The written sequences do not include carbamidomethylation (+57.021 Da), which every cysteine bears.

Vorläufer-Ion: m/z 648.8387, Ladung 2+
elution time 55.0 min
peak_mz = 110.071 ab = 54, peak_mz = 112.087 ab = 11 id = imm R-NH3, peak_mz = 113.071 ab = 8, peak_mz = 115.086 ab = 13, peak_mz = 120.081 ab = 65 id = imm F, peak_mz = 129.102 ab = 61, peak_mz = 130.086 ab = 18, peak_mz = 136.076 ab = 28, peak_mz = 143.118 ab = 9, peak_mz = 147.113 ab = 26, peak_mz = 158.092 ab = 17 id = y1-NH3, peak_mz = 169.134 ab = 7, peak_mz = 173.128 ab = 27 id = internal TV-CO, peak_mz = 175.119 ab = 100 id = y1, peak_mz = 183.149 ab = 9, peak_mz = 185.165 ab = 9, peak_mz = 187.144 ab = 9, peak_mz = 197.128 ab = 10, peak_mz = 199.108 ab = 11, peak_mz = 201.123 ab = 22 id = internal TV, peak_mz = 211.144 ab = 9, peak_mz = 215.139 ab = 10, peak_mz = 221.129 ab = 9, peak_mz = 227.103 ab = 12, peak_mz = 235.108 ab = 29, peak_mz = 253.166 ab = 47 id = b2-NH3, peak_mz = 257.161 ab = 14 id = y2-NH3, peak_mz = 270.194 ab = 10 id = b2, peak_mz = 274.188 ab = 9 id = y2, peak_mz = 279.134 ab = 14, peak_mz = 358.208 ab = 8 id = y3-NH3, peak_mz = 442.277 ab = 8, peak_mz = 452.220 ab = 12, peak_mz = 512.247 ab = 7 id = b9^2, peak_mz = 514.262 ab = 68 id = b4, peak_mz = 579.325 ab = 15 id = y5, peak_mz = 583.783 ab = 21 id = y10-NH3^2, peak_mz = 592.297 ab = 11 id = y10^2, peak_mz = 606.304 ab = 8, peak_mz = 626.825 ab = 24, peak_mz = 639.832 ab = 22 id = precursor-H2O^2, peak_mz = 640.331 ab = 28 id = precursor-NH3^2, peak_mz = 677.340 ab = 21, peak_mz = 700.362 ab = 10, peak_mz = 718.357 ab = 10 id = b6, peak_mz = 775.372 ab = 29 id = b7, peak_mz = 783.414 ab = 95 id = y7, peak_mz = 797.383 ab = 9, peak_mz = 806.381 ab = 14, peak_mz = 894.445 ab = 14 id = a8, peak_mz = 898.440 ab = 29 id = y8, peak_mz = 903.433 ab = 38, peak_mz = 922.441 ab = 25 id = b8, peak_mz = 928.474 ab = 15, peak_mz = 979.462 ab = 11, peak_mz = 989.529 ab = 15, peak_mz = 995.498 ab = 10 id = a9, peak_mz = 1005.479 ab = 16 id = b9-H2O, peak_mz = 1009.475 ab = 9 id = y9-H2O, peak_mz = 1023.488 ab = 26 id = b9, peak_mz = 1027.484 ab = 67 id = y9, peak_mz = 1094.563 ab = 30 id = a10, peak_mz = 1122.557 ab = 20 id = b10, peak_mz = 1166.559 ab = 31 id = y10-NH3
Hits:
1. IREDGFGFTVR (99%)
Modified residues: none
Precursor mass error: +0.5 ppm
Share of listed intensity explained: 63%
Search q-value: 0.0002

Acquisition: Digestion enzyme: trypsin. How were the spectra acquired? On Orbitrap Exploris 480, using HCD.